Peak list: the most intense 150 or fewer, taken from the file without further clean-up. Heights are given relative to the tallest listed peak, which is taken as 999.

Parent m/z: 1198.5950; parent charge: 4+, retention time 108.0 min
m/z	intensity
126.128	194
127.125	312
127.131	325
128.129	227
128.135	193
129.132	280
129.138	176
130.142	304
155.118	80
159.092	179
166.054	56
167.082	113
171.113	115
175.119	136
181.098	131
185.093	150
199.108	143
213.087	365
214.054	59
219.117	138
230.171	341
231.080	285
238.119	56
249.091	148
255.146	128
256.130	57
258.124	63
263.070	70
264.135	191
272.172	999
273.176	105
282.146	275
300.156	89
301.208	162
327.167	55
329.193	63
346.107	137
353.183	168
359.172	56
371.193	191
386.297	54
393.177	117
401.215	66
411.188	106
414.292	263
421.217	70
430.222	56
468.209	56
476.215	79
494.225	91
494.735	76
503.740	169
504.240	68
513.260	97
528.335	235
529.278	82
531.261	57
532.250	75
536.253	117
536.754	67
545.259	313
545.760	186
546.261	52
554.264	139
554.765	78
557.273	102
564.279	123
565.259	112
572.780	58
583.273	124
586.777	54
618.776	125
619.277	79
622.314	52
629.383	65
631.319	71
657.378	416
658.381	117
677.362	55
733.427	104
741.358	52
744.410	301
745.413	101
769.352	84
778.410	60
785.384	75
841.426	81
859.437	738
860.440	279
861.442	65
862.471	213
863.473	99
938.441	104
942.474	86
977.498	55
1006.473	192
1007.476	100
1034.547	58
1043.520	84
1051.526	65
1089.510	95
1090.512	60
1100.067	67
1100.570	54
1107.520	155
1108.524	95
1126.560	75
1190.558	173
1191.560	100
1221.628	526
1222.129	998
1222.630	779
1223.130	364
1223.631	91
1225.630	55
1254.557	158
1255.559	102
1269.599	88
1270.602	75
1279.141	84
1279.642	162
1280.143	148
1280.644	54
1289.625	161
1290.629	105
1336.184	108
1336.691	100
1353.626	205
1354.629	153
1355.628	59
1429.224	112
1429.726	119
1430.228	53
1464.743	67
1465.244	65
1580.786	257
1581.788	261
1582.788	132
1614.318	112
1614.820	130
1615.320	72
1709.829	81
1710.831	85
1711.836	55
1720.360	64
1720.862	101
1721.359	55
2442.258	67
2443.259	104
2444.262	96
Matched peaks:
y2 272.17
y18++ isotope 1222.13
y18++ 2nd isotope 1222.63
b6 859.44
y18++ 1221.63
b4 657.38
int. PD 213.09
y18++ 3rd isotope 1223.13
whole tag 230.17
tag reporter 127.13
tag reporter 127.13
tag reporter 130.14
b5 744.41
int. M[Oxidation]T-H2O 231.08
tag reporter 129.13
b6 isotope 860.44
int. PTT-H2O 282.15
b2 414.29
y13 isotope 1581.79
y13 1580.79
b3 528.34
tag reporter 128.13
int. PFMK[TMT6plex]E 862.47
b10 1353.63
tag reporter 126.13
tag reporter 128.14
b7 1006.47
int. PTTA 371.19
imm W 159.09
tag reporter 129.14
b9-CH4SO 1190.56
b1 301.21
y19++ isotope 1279.64
b10-CH4SO 1289.63
b9 1254.56
b8 1107.52
b10 isotope 1354.63
int. PD-CO 185.09
y19++ 2nd isotope 1280.14
int. M[Oxidation]T 249.09
int. PT 199.11
y1 175.12
y13 2nd isotope 1582.79
int. PT-H2O 181.10
y2-NH3 255.15
y9-NH3++ 583.27
y4 564.28
b4 isotope 658.38
int. PT-CO 171.11
int. PDPT 411.19
b10-CH4SO isotope 1290.63
y2 isotope 273.18
y18 isotope 2443.26
y7 938.44
int. PFMK[TMT6plex] 733.43
int. PTTAW 557.27
b9 isotope 1255.56
b5 isotope 745.41
b7 isotope 1007.48
b9-CH4SO isotope 1191.56
int. PFMK[TMT6plex]E isotope 863.47
y18 2nd isotope 2444.26
b8-H2O 1089.51
b8 isotope 1108.52
int. PTT 300.16
y10 1269.60
b7-CH4SO 942.47
y14 isotope 1710.83
b8-CH4SO 1043.52
y19++ 1279.14
y14 1709.83
b6-H2O 841.43
y10 isotope 1270.60
int. DM[Oxidation] 263.07
y18 2442.26
y3 401.22
y8 1051.53
b6 2nd isotope 861.44
a4 629.38
int. AW 258.12
b8-H2O isotope 1090.51
y6 778.41
b10 2nd isotope 1355.63
int. TAW 359.17
y14 2nd isotope 1711.84
y5 677.36
a2 386.30
y19++ 3rd isotope 1280.64
Likeliest peptide: [TMT6plex]-AINESDM[Oxidation]TM[Oxidation]VPDPTTAWIDPFMK[TMT6plex]EPTLSMIC[Carbamidomethyl]TIYEPR
Certainty: 90%
PTMs: a TMT 6/10/11-plex tag on the N-terminus, oxidation on M7, oxidation on M9, a TMT 6/10/11-plex tag on K23 and carbamidomethylation on C31; Chemical formula: C205[13C]8H334N46[15N]2O66S5; Intensity explained: 75%; Bonds covered: 23 of 36; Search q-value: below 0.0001; Residues the ladder does not order: P11-I18, P20-K23, P25-L27, S28-M29

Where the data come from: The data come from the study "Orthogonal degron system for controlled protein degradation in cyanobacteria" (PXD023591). Species: Synechococcus elongatus PCC 7942 = FACHB-805. Acetone precipitation, TFE-assisted reduction/alkylation, trypsin/LysC digestion, C18 StageTip cleanup, TMT labelling and pooling; nanoLC C18 125-min gradient on Q Exactive HF-X, top-15 HCD DDA. Recorded for this sample: strain: PCC 7942; method: TMT labelling, nanoLC-MS/MS Q Exactive HF-X, HCD DDA; mixed conditions: uninduced, 2 h induced, 4 h induced degron system (3 replicates each). The protease here was trypsin.